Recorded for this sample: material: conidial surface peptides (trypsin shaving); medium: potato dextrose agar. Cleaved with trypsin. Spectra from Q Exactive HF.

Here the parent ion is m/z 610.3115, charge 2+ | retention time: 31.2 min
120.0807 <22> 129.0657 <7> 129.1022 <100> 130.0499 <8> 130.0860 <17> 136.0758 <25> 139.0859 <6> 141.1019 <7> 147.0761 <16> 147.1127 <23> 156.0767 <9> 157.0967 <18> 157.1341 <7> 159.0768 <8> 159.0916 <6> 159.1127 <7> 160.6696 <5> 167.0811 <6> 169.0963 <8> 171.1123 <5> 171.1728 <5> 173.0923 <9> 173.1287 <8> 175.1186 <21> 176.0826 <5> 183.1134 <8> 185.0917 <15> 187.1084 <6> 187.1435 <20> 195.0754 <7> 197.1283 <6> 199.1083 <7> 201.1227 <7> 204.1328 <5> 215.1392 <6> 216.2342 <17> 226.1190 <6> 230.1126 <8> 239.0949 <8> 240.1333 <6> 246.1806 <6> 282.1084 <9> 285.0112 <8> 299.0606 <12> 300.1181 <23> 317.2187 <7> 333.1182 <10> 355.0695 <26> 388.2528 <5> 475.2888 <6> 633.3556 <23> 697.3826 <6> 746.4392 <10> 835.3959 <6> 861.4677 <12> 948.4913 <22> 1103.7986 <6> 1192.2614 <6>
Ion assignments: 129.1022 is y1-H2O, 130.0860 is y1-NH3, 147.0761 is a2, 147.1127 is y1, 230.1126 is internal ASA, 246.1806 is y2, 282.1084 is internal PSD-H2O, 300.1181 is internal PSD, 317.2187 is y3, 388.2528 is y4, 475.2888 is y5, 633.3556 is y7, 746.4392 is y8, 861.4677 is y9, 948.4913 is y10
Best candidate: SSPSDLSASAAVK - 98%
Formula: C50H86N14O21; Share of listed intensity explained: 41%; Cleavages seen: 9 of 12; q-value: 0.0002; Measured neutral mass: 1218.608 Da